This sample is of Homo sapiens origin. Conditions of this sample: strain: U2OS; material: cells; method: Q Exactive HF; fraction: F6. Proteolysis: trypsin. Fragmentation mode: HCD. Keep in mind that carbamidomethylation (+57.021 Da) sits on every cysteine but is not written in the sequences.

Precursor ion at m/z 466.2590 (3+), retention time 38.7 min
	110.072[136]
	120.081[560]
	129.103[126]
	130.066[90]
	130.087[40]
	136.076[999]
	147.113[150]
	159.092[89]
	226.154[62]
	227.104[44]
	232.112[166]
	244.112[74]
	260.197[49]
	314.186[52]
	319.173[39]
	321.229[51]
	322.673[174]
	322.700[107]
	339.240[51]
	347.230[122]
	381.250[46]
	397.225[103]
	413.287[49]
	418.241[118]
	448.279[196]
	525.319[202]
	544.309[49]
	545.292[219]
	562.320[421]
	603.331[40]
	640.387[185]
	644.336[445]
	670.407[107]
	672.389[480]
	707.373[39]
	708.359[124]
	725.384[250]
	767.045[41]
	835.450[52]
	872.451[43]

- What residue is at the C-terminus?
  Lysine [K].

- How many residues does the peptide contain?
  11 residues.

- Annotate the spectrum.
  y1 +K (147.113), y2 +L (260.197), y3 +S (347.230), y4 +T (448.279), y5 +N (562.320), y6 +Y (725.384), y7 +F (872.451), b2 +KP (226.154), b3 +L (339.240), b4 +W (525.319), b5 +F (672.389), b6 +Y (835.450), y1-H2O (129.103), y1-NH3 (130.087), y5-H2O (544.309), y5-NH3 (545.292), y6-H2O (707.373), y6-NH3 (708.359), b3-H2O (321.229), internal PLW (397.225), imm F (120.081), imm Y (136.076), imm W (159.092)

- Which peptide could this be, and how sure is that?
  {"KPLWFYNTSLK": 0.99}

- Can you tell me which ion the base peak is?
  The ion imm Y accounts for m/z 136.076: the immonium ion of tyrosine.

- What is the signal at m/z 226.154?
  m/z 226.154 is labelled b2, which refers to the first 2 residues (KP), charge 1+.